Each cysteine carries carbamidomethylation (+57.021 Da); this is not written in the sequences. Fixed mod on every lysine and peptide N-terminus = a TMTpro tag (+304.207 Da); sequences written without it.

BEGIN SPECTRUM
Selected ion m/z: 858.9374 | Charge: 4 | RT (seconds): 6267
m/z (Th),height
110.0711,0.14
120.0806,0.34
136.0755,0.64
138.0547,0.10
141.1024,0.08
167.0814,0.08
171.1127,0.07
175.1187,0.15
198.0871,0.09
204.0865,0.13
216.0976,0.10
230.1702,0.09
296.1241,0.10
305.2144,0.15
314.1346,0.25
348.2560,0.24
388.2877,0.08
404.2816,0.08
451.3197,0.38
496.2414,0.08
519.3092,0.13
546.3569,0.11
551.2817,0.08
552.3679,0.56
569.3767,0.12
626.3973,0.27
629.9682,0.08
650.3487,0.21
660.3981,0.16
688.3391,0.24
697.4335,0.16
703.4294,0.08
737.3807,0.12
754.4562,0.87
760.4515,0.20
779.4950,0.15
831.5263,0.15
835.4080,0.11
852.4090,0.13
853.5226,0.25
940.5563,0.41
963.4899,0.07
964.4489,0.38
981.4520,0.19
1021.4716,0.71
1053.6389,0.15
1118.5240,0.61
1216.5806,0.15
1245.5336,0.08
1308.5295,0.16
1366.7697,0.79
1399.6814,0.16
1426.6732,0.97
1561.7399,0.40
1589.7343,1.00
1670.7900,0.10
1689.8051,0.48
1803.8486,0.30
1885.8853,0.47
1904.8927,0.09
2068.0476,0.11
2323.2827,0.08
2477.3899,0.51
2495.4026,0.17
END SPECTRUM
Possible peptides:
* MDHFEGPPPNYVNTYPTDLSVGAGPAILR [99%]
Molecular formula: C149[13C]7H235N37[15N]2O46S | Calculated monoisotopic mass: 3431.7145 Da | Precursor error: +1.8 ppm | Intensity explained: 62% | Cleavages seen: 17 of 28 | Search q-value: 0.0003 | Taxon: Rattus norvegicus | Precursor neutral mass: 3431.720 Da | Residues whose order the peaks leave open: M1-D2, P8-N10, V12-Y15, P16-D18, P25-L28
Peak assignments:
  110.0711 imm H
  120.0806 imm F
  136.0755 imm Y
  175.1187 y1+
  198.0871 internal-NT-H2O
  216.0976 internal-NT
  296.1241 internal-PTD-H2O
  305.2144 whole tag
  314.1346 internal-PTD
  551.2817 b2+
  569.3767 y5+
  626.3973 y6+
  688.3391 b3+
  697.4335 y7+
  754.4562 y8+
  835.4080 b4+
  853.5226 y9+
  940.5563 y10+
  964.4489 b5+
  1021.4716 b6+
  1053.6389 y11+
  1118.5240 b7+
  1366.7697 y14+
  1426.6732 b10+
  1561.7399 a11+
  1589.7343 b11+
  1670.7900 b12-H2O+
  1885.8853 b14-H2O+

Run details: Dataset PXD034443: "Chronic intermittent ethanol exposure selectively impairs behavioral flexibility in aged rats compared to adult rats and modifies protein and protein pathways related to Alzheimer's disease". Taxon: Rattus norvegicus. The sample: material: hippocampus; time: aged (70 weeks old at start); extract: phosphopeptide enrichment; tmt mix: ethanol gavage and water gavage rats; fraction: 5. Digestion protease: trypsin. The mass spectrometer was Q Exactive HF.